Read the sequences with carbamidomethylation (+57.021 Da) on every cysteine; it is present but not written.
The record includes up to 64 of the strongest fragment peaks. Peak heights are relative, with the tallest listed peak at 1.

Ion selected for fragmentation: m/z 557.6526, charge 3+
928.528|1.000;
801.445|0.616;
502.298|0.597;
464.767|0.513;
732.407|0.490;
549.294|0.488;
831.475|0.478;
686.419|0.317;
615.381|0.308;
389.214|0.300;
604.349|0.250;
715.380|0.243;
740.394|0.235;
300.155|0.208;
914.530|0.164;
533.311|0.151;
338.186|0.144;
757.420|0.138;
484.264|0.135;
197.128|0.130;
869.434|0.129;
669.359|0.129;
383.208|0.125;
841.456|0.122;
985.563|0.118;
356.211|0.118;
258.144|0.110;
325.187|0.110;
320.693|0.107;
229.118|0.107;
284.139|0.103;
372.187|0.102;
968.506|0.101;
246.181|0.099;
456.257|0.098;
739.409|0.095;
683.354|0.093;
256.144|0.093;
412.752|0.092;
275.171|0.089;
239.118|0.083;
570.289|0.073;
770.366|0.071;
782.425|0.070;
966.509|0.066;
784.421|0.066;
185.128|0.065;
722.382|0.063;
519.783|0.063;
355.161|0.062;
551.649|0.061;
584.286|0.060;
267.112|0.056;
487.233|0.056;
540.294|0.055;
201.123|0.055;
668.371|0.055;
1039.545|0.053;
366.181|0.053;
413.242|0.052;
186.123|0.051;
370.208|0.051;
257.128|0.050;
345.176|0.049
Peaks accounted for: {"y2": 275.171, "y3": 389.214, "y4": 502.298, "y5": 615.381, "y6": 686.419, "y7": 801.445, "y8": 914.530, "y9": 985.563, "b8": 757.420, "y2-NH3": 258.144, "y3-NH3": 372.187, "y7-NH3": 784.421, "b6-NH3": 570.289, "b7-H2O": 668.371, "b7-NH3": 669.359, "b8-H2O": 739.409, "b8-NH3": 740.394, "b8-H2O^2+": 370.208, "b10-NH3": 968.506, "b10-H2O^2+": 484.264, "b11-NH3": 1039.545, "b11-H2O^2+": 519.783, "p-H2O^3+": 551.649, "int. ALD": 300.155, "int. LDAI": 413.242}
Potential peptides:
  QTGKTAVALDAILNQK, 0.99
Modifications: none
Formula: C72H127N21O24
Theoretical neutral mass: 1669.9363 Da
Precursor mass error: -0.2 ppm
From protein: ATP synthase subunit alpha (CTHT_0073120, G0SHR7)
Order not shown by the fragments: Q1-V7, Q15-K16

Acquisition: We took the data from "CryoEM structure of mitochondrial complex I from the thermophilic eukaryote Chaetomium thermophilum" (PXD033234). Sample organism: Thermochaetoides thermophila. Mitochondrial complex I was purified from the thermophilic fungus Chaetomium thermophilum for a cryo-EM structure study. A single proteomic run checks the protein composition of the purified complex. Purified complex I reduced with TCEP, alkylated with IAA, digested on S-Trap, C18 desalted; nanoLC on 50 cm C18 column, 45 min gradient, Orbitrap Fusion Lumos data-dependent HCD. Sample conditions: material: purified mitochondrial complex I. Proteins were subjected to digestion with trypsin. The mass spectrometer used was Orbitrap Fusion Lumos, with HCD as the fragmentation method.